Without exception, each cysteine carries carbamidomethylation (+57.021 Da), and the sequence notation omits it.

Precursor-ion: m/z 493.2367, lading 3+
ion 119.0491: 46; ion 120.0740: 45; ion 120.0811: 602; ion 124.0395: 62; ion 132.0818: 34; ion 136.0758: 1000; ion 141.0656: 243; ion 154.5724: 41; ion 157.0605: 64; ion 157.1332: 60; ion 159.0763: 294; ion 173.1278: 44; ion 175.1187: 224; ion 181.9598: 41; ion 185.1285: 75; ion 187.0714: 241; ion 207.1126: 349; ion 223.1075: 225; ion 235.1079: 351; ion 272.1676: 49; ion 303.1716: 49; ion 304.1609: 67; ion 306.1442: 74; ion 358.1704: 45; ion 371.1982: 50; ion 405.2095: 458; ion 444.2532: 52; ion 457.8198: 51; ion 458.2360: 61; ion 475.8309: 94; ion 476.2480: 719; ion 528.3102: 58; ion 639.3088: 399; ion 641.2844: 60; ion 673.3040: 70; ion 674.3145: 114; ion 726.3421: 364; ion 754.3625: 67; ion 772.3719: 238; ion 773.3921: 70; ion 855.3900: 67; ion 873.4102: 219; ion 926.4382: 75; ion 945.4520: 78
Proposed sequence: GEIAYAFSYATER [99%]
Modifications: none
Calculated mass: 1476.6885 Da
Precursor error: -0.2 ppm
Intensity explained: 73%
Backbone bonds with an ion: 8 of 12
Protein match: Protocadherin beta-7 (PCDHB7, Q9Y5E2)
Location: 275-287
Organism: Homo sapiens
Marked peaks: 136.0758 is Imm-Y, 476.2480 is y4, 120.0811 is Imm-F, 405.2095 is y3, 639.3088 is y5, 726.3421 is y6, 235.1079 is int(AY), 207.1126 is int(AY-CO), 159.0763 is a2, 187.0714 is b2, 175.1187 is y1, 873.4102 is y7, 185.1285 is int(IA), 926.4382 is y8-H2O, 306.1442 is int(AYA), 304.1609 is y2, 458.2360 is y4-H2O, 157.1332 is int(IA-CO)

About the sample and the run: The sample under study is from Homo sapiens. The fragmentation method was HCD.